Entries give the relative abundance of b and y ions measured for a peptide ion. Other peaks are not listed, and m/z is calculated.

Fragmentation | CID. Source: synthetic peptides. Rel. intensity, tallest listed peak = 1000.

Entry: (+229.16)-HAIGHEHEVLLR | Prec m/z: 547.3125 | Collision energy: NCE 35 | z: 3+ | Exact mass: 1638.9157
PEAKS
<438.266, 1000> "b2"
<766.457, 690> "y6"
<629.398, 540> "y5"
<383.732, 520> "y6 2+"
<506.270, 500> "b7 2+"
<500.355, 430> "y4"
<373.219, 390> "b5 2+"
<620.325, 370> "b9 2+"
<608.372, 330> "b4"
<516.783, 310> "y8 2+"
<570.791, 310> "b8 2+"
<874.473, 270> "b6"
<676.867, 240> "b10 2+"
<745.431, 240> "b5"
<733.409, 200> "b11 2+"
<895.500, 200> "y7"
<401.287, 140> "y3"
<551.350, 140> "b3"
<637.354, 120> "y11 2+"
<367.229, 100> "b1"
<175.119, 90> "y1"
<288.203, 90> "y2"
<448.253, 90> "y7 2+"
<601.836, 60> "y10 2+"
<1089.580, 30> "y9"
<250.681, 20> "y4 2+"
<219.637, 10> "b2 2+"
<304.690, 10> "b4 2+"
<1032.558, 10> "y8"
$$$$

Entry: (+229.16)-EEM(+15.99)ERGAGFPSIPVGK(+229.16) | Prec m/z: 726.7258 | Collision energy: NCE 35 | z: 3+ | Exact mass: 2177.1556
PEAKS
<629.418, 1000> "y4"
<775.380, 440> "b12 2+"
<707.922, 190> "y12 2+"
<433.297, 180> "y2"
<532.366, 130> "y3"
<926.587, 130> "y7"
<626.795, 110> "b9 2+"
<315.213, 100> "y4 2+"
<873.440, 100> "b14 2+"
<376.276, 90> "y1"
<910.482, 90> "y15 2+"
<718.838, 70> "b11 2+"
<901.951, 60> "b15 2+"
<359.213, 50> "b1"
<488.255, 50> "b2"
<845.961, 50> "y14 2+"
<675.321, 40> "b10 2+"
<742.502, 40> "y5"
<772.443, 40> "y13 2+"
<829.534, 40> "y6"
<460.721, 30> "b5 2+"
<553.261, 30> "b8 2+"
<764.333, 30> "b4"
<1549.752, 30> "b12"
<371.755, 20> "y5 2+"
<463.797, 20> "y7 2+"
<489.232, 20> "b6 2+"
<635.291, 20> "b3"
<823.906, 20> "b13 2+"
<1252.583, 20> "b9"
<1258.736, 10> "y11"
$$$$

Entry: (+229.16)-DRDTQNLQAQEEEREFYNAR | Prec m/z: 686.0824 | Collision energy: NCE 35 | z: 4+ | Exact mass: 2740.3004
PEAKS
<542.762, 1000> "y8 2+"
<832.724, 580> "b18 3+"
<607.283, 510> "y9 2+"
<829.403, 500> "b12 2+"
<771.353, 490> "y12 2+"
<764.881, 480> "b11 2+"
<478.241, 470> "y7 2+"
<600.812, 340> "b8 2+"
<700.360, 330> "b10 2+"
<856.404, 310> "b19 3+"
<794.710, 290> "b17 3+"
<480.241, 280> "b6 2+"
<671.805, 280> "y10 2+"
<1063.499, 260> "y17 2+"
<523.262, 250> "y4"
<670.331, 250> "y5"
<799.711, 250> "y19 3+"
<891.924, 240> "y14 2+"
<308.666, 230> "b3 2+"
<536.783, 230> "b7 2+"
<835.382, 230> "y13 2+"
<893.924, 210> "b13 2+"
<799.373, 200> "y6"
<636.331, 180> "b9 2+"
<648.319, 180> "b14 3+"
<740.356, 170> "b16 3+"
<948.945, 170> "y15 2+"
<735.834, 130> "y11 2+"
<675.652, 110> "y16 3+"
<691.333, 110> "b15 3+"
<345.197, 100> "b1"
<616.325, 70> "b3"
<251.153, 40> "b2 2+"
<359.190, 40> "b4 2+"
<360.199, 40> "y3"
<423.219, 40> "b5 2+"
<1012.975, 40> "y16 2+"
<1072.558, 40> "b7"
<362.177, 30> "y8 3+"
<845.431, 30> "b5"
<955.474, 30> "y7"
<1110.030, 30> "b16 2+"
<1191.562, 30> "b17 2+"
<246.156, 20> "y2"
<501.298, 20> "b2"
<514.571, 20> "y12 3+"
<632.966, 20> "y15 3+"
<709.335, 20> "y17 3+"
<717.373, 20> "b4"
<959.474, 20> "b6"
<1200.617, 20> "b8"
<1248.583, 20> "b18 2+"
<1271.654, 20> "b9"
<490.892, 10> "y11 3+"
<594.952, 10> "y14 3+"
<747.677, 10> "y18 3+"
<1036.496, 10> "b15 2+"
<1121.012, 10> "y18 2+"
$$$$

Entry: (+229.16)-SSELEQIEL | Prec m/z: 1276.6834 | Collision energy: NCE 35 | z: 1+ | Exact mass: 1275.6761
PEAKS
<903.462, 1000> "b6"
<1016.546, 970> "b7"
<1145.589, 950> "b8"
<775.404, 440> "b5"
<533.277, 170> "b3"
<646.361, 150> "b4"
<404.234, 20> "b2"
$$$$

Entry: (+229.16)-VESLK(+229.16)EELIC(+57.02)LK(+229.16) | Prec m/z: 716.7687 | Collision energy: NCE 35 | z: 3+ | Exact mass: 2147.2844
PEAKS
<637.374, 1000> "b7 2+"
<750.458, 680> "b9 2+"
<649.390, 540> "y3"
<693.916, 470> "b8 2+"
<910.534, 440> "y11 2+"
<572.853, 380> "b6 2+"
<830.473, 360> "b10 2+"
<846.013, 340> "y10 2+"
<875.559, 310> "y5"
<762.474, 290> "y4"
<508.331, 230> "b5 2+"
<376.276, 210> "y1"
<489.360, 200> "y2"
<458.281, 150> "b2"
<887.015, 140> "b11 2+"
<1004.601, 120> "y6"
<745.954, 110> "y8 2+"
<329.239, 90> "b1"
<802.497, 80> "y9 2+"
<1133.644, 80> "y7"
<545.313, 60> "b3"
<1499.909, 50> "b9"
<658.397, 30> "b4"
<1144.698, 20> "b6"
<1273.740, 20> "b7"
<1386.824, 20> "b8"
$$$$